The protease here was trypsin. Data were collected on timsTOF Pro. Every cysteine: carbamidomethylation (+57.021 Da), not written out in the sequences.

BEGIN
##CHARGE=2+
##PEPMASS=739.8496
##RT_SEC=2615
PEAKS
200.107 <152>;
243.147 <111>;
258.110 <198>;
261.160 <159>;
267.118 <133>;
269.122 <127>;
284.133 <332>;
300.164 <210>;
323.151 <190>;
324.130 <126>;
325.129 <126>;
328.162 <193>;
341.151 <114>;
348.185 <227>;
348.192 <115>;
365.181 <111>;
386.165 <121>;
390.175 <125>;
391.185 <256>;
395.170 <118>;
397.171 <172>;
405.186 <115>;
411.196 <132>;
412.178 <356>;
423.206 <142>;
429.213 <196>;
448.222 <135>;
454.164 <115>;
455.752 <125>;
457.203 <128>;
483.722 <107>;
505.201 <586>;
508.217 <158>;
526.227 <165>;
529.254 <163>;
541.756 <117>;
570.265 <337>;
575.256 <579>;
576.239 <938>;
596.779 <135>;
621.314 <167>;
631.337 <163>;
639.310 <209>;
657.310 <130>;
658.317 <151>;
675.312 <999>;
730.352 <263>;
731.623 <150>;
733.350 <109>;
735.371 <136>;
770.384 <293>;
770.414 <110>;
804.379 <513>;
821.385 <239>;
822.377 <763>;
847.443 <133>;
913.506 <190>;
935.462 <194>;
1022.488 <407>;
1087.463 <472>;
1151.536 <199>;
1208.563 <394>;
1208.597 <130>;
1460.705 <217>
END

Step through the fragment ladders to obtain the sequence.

The neutral mass calculated from the precursor m/z 739.8496 and charge 2+ is 1477.685 Da.

The y series goes from the C-terminus, and its starting value is water plus a proton (19.018):
y 390.175: +371.157 = an unassigned stretch
y 505.201: +115.026 = maybe D
y 576.239: +71.038 = A
y 675.312: +99.073 = V
y 822.377: +147.065 = F
y 935.462: +113.085 = L/I
y 1022.488: +87.026 = S
y 1151.536: +129.048 = E
y 1208.563: +57.027 = G
Intact peptide (MH+) less the final y ion: 270.13 = a gap consistent with N + R

b series read N-terminus first; origin at a proton (1.007):
b 200.107: +199.100 = a gap consistent with A + Q
b 328.162: +128.055 = a gap consistent with Q, or A + G
b 457.203: +129.041 = E
b 657.310: +200.107 = a gap consistent with L/I + S, or T + V
b 804.379: +147.069 = F

Joining the ladders at b 200.107 and y 1208.563: 71.03 = A

That gives (199.100 Da)AGESLFVA(115.026 Da)(371.157 Da); these steps do not settle the rest. I and L are not distinguished.

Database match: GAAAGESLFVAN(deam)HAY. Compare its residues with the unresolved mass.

199.100 = GAA (calculated 199.096)
115.026 = N(deam) (calculated 115.027)
371.157 = HAY (calculated 371.159)
Its calculated mass is 1477.684 Da, and the precursor gives 1477.685.

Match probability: 0.98
Marked peaks:
200.107	b3
258.110	int. AGE
261.160	int. LF
300.164	a5
324.130	int. AN(deam)H
328.162	b5
348.192	int. SLF
390.175	y3
457.203	b6
505.201	y4
526.227	b7-H2O
576.239	y5
639.310	b8-H2O
657.310	b8
675.312	y6
804.379	b9
822.377	y7
935.462	y8
1022.488	y9
1151.536	y10
1208.563	y11